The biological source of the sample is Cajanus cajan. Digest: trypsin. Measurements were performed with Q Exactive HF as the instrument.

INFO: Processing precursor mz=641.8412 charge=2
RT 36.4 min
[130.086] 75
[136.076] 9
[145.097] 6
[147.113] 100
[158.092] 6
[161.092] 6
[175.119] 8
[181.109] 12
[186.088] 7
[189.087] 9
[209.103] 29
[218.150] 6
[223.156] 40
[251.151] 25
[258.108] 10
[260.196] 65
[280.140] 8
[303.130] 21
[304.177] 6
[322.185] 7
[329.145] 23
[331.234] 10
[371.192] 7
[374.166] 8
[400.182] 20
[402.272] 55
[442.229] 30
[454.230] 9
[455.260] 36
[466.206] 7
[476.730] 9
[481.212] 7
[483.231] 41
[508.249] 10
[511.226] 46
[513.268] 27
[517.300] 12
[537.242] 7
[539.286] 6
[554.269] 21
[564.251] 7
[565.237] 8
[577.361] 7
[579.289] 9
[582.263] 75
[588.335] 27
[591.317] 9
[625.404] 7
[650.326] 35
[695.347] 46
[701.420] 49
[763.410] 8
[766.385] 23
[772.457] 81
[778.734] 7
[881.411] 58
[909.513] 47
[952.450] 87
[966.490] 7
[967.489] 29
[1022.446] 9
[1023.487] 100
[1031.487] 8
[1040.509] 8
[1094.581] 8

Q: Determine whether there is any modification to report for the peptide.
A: No, none to report.

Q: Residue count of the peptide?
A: 13 amino acid residues.

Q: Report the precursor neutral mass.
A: 1281.668 Da [(m/z − 1.00728) × 2].

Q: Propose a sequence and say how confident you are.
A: {"TSNAHAIADAAIK": 0.99}

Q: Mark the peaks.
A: y1-NH3 (130.09), y1 (147.11), internal NA-CO (158.09), a2 (161.09), internal AH-CO (181.11), internal NA (186.09), b2 (189.09), internal AH (209.10), internal ADA (258.11), y2 (260.20), internal AHA (280.14), b3 (303.13), internal HAI (322.19), internal ADAA (329.15), y3 (331.23), internal AIAD (371.19), b4 (374.17), y4 (402.27), y9++ (455.26), b10++ (476.73), a5 (483.23), b5 (511.23), y5 (517.30), y11-NH3++ (539.29), a6 (554.27), b6-H2O (564.25), b6-NH3 (565.24), b6 (582.26), y6 (588.34), y12++ (591.32), b7 (695.35), y7 (701.42), b8 (766.39), y8 (772.46), b9 (881.41), y9 (909.51), b10 (952.45), b11 (1023.49)

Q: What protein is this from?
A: Glycine cleavage system P protein (KK1_004834, A0A151TYW0), residues 465 to 477.

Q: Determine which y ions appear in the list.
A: y1, y2, y3, y4, y5, y6, y7, y8, y9 and y12.

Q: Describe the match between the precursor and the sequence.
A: Calculated m/z 641.8411 implies an error of +0.1 ppm.